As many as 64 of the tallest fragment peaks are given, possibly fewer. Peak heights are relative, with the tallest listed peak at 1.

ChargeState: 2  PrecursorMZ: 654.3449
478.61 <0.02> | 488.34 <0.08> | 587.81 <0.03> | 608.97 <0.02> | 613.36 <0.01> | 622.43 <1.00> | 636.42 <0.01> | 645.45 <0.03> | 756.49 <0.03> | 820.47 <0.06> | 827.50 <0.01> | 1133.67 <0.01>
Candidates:
1) [TMT6plex]-M[Oxidation]GLSADALER (60%)
Observed mass: 1306.675 Da
Fragment annotation: y4 = 488.34, b6 = 820.47, precursor-18^2 = 645.45, b9 = 1133.67

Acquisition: The sample was taken from Homo sapiens. Proteins were proteolysed with trypsin. Which instrument and fragmentation? Orbitrap Fusion Lumos and CID. Fragment tolerance: 0.5 m/z.